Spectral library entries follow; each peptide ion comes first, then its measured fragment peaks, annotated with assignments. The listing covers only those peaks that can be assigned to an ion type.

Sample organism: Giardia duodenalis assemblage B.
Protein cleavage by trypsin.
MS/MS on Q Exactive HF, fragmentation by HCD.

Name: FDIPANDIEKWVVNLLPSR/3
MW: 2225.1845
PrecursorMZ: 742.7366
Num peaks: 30
159.091 22 imm(W)
169.097 22 int PA
175.118 23 y1
201.124 32 int DI-CO
214.118 9 int VN
229.118 6 int DI
230.077 7 int ND
235.107 42 a2
243.134 7 int IE
263.102 100 b2
283.140 18 int PAN
327.200 7 int VNL
342.177 8 y3-NH3
343.162 9 int NDI
359.204 96 y3
376.189 13 b3
398.167 47 int PAND
472.287 48 y4
511.252 22 int PANDI
585.371 25 y5
640.295 21 int PANDIE
699.414 67 y6
798.483 79 y7
877.477 9 y15++
897.549 38 y8
926.010 45 y16++
983.035 6 b17++
1083.634 53 y9
1211.731 25 y10
1340.762 32 y11
Chance of being right: 99%